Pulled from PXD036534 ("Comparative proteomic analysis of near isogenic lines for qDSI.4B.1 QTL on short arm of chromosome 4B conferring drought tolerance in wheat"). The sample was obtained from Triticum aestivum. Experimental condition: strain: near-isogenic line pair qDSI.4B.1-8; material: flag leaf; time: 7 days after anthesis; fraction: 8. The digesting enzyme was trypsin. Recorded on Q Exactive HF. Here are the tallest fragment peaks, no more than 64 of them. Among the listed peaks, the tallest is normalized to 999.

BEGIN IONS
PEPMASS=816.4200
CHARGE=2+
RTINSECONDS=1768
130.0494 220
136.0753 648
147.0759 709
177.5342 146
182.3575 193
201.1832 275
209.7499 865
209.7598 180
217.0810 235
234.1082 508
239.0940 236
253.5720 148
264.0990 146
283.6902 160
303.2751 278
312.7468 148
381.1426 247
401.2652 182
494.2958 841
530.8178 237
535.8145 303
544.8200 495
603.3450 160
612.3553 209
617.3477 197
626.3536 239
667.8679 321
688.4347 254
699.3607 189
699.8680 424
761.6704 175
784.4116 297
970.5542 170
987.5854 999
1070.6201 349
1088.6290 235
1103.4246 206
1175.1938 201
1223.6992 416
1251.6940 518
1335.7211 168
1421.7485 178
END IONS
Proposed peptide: [+304.2054]-RVQLADTYM[+15.9949]SQ
Reliability: confident
Calculated mass: 1630.8292 Da
Precursor error: -2.3 ppm
Share of listed intensity explained: 60%
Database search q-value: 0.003
Precursor neutral mass: 1630.825 Da
Peptide ends: one end was not made by the enzyme
Order not fixed by the main ion series: R1-Q3, L4-D6
Fragment matches:
m/z 130.0494: y(1)-NH3
m/z 136.0753: Imm-Y
m/z 147.0759: y(1)
m/z 217.0810: y(2)-NH3
m/z 234.1082: y(2)
m/z 381.1426: y(3)
m/z 494.2958: b(6)++
m/z 535.8145: b(7)-H2O++
m/z 544.8200: b(7)++
m/z 617.3477: b(8)-H2O++
m/z 626.3536: b(8)++
m/z 688.4347: b(3)
m/z 699.8680: b(9)++
m/z 970.5542: b(6)-NH3
m/z 987.5854: b(6)
m/z 1070.6201: b(7)-H2O
m/z 1088.6290: b(7)
m/z 1223.6992: a(8)
m/z 1251.6940: b(8)